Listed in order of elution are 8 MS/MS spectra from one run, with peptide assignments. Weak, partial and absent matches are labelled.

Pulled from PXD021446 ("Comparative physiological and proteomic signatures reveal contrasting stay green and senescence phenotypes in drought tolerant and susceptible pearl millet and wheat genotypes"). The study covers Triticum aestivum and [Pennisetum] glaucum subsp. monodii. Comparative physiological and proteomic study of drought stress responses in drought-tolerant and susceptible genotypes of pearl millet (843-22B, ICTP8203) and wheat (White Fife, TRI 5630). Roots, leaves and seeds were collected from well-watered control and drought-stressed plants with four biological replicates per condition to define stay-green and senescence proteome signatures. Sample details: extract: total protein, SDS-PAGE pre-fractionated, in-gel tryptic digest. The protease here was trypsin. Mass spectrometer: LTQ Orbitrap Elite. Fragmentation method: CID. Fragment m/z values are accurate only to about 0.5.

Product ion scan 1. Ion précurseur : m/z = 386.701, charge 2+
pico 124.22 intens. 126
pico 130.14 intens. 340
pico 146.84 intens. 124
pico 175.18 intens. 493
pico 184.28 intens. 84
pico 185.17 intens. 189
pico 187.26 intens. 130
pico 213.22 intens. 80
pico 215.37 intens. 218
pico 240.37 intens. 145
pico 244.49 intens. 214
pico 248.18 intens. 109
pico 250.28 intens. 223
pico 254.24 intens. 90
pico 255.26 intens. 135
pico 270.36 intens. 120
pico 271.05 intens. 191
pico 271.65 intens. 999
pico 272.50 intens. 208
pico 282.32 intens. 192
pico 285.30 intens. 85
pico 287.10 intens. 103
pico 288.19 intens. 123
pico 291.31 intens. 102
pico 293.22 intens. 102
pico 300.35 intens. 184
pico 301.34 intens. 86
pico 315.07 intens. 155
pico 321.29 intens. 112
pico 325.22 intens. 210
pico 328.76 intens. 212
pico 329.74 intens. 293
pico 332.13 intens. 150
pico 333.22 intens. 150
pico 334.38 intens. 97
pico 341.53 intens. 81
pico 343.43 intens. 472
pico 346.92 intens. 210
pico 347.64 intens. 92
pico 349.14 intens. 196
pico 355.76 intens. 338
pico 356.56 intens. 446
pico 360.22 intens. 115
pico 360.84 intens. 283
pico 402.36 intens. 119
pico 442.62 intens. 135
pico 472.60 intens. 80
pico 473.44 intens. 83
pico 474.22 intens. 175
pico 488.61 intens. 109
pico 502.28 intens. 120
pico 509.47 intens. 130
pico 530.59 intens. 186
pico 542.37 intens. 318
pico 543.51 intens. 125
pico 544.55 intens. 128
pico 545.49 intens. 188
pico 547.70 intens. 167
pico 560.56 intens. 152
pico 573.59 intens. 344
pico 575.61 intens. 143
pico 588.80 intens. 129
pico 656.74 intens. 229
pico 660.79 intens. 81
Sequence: unassigned

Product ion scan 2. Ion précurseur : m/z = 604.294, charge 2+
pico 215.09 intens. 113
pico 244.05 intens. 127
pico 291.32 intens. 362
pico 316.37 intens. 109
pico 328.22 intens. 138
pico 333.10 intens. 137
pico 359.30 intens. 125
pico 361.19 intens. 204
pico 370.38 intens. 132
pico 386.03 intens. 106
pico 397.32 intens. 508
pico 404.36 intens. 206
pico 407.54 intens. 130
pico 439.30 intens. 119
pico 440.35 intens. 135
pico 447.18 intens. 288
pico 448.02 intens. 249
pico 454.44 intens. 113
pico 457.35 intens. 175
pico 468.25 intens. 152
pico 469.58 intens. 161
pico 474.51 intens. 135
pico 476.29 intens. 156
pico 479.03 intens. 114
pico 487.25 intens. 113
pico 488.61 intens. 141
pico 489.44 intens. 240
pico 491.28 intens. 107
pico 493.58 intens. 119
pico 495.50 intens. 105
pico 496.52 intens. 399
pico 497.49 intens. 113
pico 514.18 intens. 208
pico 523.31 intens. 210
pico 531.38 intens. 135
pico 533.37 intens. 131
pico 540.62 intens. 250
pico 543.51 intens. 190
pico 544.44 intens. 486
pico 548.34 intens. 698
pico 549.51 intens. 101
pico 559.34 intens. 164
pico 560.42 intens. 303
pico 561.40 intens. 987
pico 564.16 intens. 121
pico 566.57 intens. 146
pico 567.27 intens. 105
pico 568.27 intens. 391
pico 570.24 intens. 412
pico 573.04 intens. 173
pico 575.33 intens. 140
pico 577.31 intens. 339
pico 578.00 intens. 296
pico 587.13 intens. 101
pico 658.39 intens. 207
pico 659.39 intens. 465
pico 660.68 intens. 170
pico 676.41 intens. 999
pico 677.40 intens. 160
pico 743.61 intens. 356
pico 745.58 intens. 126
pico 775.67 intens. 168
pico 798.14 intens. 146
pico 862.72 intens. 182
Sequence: ESESVQTGVGSK, 95%
Formula: C48H82N14O22 | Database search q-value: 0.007
Peak identities: 291.32 y3 | 328.22 b3-H2O | 447.18 y5 | 496.52 y10++ | 514.18 b5-H2O | 548.34 y6 | 549.51 y6 13C | 676.41 y7 | 677.40 y7 13C

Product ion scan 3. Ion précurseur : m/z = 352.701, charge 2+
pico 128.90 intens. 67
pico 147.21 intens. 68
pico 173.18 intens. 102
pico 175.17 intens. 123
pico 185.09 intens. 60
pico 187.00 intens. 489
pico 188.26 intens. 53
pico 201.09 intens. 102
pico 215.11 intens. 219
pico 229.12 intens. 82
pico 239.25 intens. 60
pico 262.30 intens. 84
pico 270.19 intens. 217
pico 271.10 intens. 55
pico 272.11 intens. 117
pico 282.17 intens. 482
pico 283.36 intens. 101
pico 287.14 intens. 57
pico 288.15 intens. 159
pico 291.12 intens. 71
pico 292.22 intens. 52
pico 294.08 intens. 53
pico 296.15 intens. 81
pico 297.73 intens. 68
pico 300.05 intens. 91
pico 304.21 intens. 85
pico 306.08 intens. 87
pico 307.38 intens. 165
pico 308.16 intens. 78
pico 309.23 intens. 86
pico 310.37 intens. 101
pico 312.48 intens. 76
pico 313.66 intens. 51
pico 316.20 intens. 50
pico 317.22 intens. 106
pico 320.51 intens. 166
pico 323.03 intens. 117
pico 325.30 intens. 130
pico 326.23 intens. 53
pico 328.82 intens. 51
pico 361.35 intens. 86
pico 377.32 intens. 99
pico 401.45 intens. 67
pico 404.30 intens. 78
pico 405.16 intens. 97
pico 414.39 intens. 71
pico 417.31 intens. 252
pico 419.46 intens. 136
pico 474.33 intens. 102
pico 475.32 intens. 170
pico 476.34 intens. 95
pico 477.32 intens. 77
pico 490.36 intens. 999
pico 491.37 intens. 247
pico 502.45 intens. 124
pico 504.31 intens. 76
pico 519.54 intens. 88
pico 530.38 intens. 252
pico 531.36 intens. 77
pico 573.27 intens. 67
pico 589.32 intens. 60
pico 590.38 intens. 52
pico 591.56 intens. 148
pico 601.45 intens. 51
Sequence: no confident match

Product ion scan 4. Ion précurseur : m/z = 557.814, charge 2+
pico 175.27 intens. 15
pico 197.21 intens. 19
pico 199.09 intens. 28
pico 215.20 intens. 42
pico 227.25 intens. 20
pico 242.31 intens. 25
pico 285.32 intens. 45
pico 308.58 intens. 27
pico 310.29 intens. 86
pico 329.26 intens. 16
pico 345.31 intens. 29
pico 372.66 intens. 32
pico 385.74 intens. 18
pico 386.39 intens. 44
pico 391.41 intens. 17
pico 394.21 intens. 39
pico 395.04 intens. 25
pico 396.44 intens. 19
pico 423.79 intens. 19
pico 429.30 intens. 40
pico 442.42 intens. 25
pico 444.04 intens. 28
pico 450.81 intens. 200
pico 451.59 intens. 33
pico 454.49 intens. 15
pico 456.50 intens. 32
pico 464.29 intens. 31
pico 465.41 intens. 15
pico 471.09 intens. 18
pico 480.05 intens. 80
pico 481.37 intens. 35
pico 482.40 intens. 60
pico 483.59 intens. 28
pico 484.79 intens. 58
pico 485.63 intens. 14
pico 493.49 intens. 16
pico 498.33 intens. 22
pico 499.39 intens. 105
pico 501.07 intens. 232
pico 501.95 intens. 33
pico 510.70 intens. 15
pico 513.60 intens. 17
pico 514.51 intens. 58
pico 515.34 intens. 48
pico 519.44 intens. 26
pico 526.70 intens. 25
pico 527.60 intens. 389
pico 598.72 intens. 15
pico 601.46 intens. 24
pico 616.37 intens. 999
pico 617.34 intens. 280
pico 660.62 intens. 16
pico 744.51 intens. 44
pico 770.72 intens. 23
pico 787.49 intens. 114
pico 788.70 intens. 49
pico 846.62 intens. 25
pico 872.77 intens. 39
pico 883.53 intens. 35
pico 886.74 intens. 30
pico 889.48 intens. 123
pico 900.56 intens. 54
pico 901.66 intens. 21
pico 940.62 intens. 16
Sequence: LTGQVPSSLGR, 90%
Formula: C47H83N15O16 | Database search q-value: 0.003
Peak identities: 197.21 b2-H2O | 345.31 y3 | 450.81 y9++ | 481.37 b5-H2O | 482.40 b5-NH3 | 499.39 b5 | 519.44 y5 | 616.37 y6 | 617.34 y6 13C | 900.56 y9 | 901.66 y9 13C

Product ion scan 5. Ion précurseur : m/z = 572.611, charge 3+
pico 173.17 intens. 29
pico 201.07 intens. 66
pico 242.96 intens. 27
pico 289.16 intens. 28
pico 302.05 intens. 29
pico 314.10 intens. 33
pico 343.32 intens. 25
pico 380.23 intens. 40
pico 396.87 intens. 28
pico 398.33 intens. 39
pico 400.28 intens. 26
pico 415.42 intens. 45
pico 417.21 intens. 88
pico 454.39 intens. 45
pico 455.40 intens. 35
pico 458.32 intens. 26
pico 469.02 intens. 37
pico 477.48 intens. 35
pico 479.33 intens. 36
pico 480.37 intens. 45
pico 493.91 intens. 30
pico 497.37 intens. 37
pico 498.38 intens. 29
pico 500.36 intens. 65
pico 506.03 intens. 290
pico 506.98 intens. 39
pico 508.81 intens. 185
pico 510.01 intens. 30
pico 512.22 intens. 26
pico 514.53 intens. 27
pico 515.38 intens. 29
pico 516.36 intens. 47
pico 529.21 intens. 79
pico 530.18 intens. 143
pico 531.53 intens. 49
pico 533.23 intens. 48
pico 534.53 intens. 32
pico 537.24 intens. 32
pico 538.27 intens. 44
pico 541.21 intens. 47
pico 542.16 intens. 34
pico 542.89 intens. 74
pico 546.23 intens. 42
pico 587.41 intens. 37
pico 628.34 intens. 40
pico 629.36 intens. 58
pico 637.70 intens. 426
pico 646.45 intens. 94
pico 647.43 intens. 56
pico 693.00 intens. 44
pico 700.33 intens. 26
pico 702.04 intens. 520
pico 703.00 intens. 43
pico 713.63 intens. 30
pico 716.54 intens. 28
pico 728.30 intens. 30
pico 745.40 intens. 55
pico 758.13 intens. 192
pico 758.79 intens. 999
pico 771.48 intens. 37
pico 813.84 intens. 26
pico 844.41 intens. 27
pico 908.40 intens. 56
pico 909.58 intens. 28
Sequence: AELEEQGELDREAAR, 95%
Formula: C69H114N22O29 | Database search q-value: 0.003
Peak identities: 201.07 b2 | 314.10 b3 | 506.03 y13+++ | 508.81 y9++ | 637.70 y11++ | 702.04 y12++ | 758.79 y13++

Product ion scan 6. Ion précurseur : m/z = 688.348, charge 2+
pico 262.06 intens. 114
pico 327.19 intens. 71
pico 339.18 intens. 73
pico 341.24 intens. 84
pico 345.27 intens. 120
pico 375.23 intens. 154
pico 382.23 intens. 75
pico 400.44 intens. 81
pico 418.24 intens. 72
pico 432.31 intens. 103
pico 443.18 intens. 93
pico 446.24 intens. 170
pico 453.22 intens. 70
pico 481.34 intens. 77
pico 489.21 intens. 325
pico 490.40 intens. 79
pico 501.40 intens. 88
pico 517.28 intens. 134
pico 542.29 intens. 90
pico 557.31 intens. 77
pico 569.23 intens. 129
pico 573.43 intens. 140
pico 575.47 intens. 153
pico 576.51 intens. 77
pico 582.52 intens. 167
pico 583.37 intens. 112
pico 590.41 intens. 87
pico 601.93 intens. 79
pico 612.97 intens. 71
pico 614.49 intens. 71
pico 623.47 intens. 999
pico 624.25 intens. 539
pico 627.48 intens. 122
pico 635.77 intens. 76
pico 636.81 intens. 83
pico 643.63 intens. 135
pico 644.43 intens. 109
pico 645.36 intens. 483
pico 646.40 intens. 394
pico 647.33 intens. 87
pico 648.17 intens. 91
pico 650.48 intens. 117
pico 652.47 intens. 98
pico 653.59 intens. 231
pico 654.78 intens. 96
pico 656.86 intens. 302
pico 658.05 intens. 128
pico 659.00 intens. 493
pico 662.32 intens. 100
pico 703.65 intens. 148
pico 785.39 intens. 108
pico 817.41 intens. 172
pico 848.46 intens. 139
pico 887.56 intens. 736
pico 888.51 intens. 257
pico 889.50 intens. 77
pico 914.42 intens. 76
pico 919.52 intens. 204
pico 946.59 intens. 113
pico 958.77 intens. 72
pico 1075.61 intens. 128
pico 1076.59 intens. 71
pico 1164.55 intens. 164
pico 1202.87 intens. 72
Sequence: unassigned

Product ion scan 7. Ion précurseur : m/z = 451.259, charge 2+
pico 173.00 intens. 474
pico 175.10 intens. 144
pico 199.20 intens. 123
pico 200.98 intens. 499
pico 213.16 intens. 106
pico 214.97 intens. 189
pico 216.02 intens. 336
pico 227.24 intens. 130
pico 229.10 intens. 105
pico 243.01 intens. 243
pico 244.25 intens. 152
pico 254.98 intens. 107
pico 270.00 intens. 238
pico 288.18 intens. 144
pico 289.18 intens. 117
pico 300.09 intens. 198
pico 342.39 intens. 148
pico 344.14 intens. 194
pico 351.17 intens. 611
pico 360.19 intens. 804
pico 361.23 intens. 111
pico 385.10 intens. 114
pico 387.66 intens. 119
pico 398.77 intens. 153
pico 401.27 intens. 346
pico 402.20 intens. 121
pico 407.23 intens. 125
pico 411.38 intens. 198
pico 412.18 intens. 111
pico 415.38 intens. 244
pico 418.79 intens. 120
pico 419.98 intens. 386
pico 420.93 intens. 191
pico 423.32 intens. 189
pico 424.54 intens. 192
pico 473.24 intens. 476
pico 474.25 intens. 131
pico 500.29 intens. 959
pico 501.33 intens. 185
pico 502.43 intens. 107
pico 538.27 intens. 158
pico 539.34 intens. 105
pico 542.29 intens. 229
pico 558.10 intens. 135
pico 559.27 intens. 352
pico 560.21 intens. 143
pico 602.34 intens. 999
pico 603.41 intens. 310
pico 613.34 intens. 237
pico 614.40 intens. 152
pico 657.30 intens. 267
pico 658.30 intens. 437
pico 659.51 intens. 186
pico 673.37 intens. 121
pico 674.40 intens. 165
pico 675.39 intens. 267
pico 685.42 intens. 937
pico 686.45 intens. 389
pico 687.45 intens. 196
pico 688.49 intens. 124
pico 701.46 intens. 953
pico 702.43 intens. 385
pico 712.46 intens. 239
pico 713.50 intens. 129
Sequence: VTVEAINR, 90% or SLVELGQR, 5%
The fragments do not clearly separate these candidates.
Formula: C38H68N12O13 | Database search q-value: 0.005
Peak identities (first sequence): 173.00 a2 | 175.10 y1 | 200.98 b2 | 289.18 y2 | 300.09 b3 | 351.17 y6++ | 402.20 y3 | 473.24 y4 | 474.25 y4 13C | 500.29 b5 | 501.33 b5 13C | 602.34 y5 | 603.41 y5 13C | 613.34 b6 | 701.46 y6 | 702.43 y6 13C

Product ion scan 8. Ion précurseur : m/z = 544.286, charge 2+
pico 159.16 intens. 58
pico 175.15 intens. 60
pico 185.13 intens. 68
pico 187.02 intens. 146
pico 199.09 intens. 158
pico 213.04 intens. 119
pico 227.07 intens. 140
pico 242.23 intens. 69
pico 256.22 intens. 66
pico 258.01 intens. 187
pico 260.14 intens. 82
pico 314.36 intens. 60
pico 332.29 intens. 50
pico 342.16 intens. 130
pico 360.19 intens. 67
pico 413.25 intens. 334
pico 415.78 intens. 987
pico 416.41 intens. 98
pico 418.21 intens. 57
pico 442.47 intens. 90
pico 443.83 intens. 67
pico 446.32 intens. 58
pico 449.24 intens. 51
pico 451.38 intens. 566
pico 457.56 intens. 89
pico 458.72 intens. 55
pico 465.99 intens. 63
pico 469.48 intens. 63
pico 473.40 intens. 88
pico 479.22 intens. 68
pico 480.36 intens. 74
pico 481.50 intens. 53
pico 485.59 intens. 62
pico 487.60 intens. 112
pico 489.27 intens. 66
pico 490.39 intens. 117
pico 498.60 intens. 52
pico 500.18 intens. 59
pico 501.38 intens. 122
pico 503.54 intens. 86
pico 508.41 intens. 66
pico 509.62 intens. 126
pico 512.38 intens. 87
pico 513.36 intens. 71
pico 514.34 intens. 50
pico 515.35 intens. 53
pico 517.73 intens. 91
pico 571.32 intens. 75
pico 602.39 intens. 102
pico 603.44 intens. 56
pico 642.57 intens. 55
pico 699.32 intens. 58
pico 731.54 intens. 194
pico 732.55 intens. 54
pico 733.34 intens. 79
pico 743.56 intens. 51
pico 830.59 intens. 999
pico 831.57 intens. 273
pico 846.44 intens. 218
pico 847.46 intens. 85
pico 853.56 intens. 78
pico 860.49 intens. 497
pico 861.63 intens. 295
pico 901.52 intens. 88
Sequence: DAAPSSLADIK, 75%
Peak identities: 159.16 a2 | 187.02 b2 | 242.23 y2-H2O | 258.01 b3 | 260.14 y2 | 415.78 y8++ | 442.47 y9-H2O++ or b5 | 446.32 y4 | 451.38 y9++ | 733.34 y7 | 830.59 y8 | 831.57 y8 13C | 901.52 y9